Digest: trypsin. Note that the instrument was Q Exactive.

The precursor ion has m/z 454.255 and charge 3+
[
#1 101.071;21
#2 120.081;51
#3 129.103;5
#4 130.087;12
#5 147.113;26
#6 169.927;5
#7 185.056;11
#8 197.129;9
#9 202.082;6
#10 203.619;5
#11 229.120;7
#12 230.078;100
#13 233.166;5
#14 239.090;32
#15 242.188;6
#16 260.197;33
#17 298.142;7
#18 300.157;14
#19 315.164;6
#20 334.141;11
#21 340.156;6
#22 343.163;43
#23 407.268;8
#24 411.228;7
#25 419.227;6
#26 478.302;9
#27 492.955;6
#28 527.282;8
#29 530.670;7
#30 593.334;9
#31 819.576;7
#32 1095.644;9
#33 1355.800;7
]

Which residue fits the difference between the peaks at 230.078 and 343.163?
The gap equals 113.085 and corresponds to leucine or isoleucine (L/I), which has a residue mass of 113.084.

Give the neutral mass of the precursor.
1359.743 Da, from (m/z − 1.00728) × 3.

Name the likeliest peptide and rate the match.
DNLLAQLDAFIK - 0.99

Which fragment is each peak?
101.071 → Q immonium
120.081 → F immonium
129.103 → y1-H2O
130.087 → y1-NH3
147.113 → y1
202.082 → a2
229.120 → int(LD)
230.078 → b2
242.188 → y2-H2O
260.197 → y2
300.157 → int(LDA)
315.164 → a3
334.141 → int(DAF)
343.163 → b3
407.268 → y3
478.302 → y4
527.282 → b5
593.334 → y5